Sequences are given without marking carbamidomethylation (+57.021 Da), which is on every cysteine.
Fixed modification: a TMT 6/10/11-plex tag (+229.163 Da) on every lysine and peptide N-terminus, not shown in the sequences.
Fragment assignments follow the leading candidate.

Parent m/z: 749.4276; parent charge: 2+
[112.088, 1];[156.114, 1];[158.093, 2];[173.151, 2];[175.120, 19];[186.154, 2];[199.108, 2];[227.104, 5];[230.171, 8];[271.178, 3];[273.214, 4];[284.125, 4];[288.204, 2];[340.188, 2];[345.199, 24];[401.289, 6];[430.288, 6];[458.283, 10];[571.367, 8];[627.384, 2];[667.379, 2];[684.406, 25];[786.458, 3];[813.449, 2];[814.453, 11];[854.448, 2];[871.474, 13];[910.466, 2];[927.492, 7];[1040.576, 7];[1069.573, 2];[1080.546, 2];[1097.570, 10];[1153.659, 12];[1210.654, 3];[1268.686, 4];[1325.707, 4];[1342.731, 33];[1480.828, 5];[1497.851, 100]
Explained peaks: 175.120 y1 | 288.204 y2 | 401.289 y3 | 627.384 y5 | 684.406 y6 | 813.449 y7 | 927.492 y8 | 1040.576 y9 | 1153.659 y10 | 345.199 b1 | 458.283 b2 | 571.367 b3 | 814.453 b5 | 871.474 b6 | 1097.570 b8 | 1210.654 b9 | 158.093 y1-NH3 | 271.178 y2-NH3 | 667.379 y6-NH3 | 910.466 y8-NH3 | 854.448 b6-NH3 | 1080.546 b8-NH3 | 430.288 a2 | 786.458 a5 | 1069.573 a8 | 1497.851 prec | 199.108 PE-CO internal | 227.104 PE internal | 284.125 EGP internal | 340.188 PEI internal | 112.088 R-NH3 immonium | 230.171 tag ion
Proposed peptide: DILNEGPEILR [confident]
Mods: only the fixed ones
Theoretical neutral mass: 1496.8401 Da
Share of listed intensity explained: 85%
Cleavages seen: 9 of 10
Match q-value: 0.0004
Neutral mass: 1496.841 Da
Residues whose order the peaks leave open: P7-E8

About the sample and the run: This sample is of Cupriavidus necator H16 origin. Sample conditions: strain: H16; material: cells. Proteins were digested with trypsin. Instrument | Q Exactive. These are deconvoluted peaks, so an ion of higher charge, the precursor included, can appear at its 1+ m/z.